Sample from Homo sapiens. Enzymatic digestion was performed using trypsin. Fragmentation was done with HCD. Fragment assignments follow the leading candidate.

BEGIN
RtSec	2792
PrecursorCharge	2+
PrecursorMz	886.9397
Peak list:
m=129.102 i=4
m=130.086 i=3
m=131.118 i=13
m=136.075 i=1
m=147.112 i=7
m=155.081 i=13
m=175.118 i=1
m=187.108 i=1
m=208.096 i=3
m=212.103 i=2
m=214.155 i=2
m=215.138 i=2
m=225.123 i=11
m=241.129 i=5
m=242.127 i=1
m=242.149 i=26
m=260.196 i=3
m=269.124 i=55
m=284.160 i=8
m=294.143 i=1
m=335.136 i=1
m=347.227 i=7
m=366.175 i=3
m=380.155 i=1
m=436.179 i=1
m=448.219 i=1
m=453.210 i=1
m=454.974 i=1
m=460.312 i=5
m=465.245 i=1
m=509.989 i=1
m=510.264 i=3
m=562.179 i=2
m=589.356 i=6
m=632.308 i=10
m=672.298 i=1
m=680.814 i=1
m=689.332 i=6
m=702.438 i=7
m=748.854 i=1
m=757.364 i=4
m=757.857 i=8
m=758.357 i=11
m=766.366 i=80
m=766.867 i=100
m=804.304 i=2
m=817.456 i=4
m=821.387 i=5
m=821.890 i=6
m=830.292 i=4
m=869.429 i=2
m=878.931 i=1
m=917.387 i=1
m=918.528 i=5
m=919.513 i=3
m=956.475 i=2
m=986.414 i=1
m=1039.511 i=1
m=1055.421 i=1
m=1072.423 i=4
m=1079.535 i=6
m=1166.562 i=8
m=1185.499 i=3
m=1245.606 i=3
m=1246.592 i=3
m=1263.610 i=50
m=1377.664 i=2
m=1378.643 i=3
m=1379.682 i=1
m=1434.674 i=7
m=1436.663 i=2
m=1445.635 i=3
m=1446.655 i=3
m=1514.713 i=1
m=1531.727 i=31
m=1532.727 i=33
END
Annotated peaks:
y1+ +K: 147.112
y2+ +L: 260.196
y3+ +S: 347.227
y4+ +L: 460.312
y5+ +E: 589.356
y6+ +L: 702.438
y12+: 1377.664
y12++: 689.332
y13+ +G: 1434.674
y14+ +P: 1531.727
y14++: 766.366
b2+ +IQ: 242.149
y1-H2O+: 129.102
y1-NH3+: 130.086
y11-NH3+: 1245.606
y12-NH3++: 680.814
y14-NH3+: 1514.713
y14-H2O++: 757.364
y14-NH3++: 757.857
y15-H2O++: 821.387
y15-NH3++: 821.890
b2-NH3+: 225.123
a2+: 214.155
y14-NH3++ M+1: 758.357
y14++ M+1: 766.867
y14+ M+1: 1532.727
Leading candidate: IQPGN(deam)PSC(cam)TDLELSLK
Confidence in the match: confident
PTMs: deamidation on N5 and carbamidomethylation on C8 | Molecular formula: C75H125N19O28S | Calculated mass: 1771.8662 Da | Mass error: -0.8 ppm | From protein: AP-1 complex subunit beta-1 (AP1B1, Q10567) | Observed mass: 1771.865 Da | Stretches of unproven order: I1-Q2, N5-D10